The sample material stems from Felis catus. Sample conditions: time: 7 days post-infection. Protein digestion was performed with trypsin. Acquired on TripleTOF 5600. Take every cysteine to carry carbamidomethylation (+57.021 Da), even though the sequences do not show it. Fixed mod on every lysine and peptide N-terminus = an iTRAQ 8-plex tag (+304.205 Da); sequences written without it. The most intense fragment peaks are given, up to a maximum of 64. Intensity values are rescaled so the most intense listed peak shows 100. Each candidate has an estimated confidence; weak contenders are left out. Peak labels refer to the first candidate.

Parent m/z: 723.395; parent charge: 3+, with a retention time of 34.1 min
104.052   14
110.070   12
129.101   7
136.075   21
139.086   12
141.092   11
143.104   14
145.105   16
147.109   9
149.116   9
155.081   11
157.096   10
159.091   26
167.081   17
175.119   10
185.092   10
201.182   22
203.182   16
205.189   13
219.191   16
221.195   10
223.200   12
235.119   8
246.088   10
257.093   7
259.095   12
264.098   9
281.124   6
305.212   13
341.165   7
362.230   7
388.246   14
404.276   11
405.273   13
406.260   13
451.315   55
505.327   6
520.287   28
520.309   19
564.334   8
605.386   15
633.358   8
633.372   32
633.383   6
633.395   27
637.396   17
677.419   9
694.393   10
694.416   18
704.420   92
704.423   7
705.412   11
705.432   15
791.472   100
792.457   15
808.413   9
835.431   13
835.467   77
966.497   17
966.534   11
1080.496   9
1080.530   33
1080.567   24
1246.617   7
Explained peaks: 451.315 = y1 +K, 637.396 = y2 +W, 694.416 = y3 +G, 791.472 = y4 +P, 406.260 = b1 +T, 520.309 = b2 +N, 633.383 = b3 +L, 704.423 = b4 +A, 835.467 = b5 +M, 966.497 = b6 +M, 1080.530 = b7 +N, 1246.617 = b9-18, 605.386 = a3, 104.052 = immonium M, 159.091 = immonium W, 305.212 = cleaved tag
Sequences that fit: {"TNLAMMNPSLPGWK": "very high"}
Modified residues: only the fixed ones
Monoisotopic mass: 2167.1743 Da
Intensity explained: 39%
Bonds covered: 11 of 13
Protein match: Phosphoenolpyruvate carboxykinase, cytosolic [GTP] (PCK1, A0ABI7WKA3)
Residues: 291-304
Neutral mass: 2167.163 Da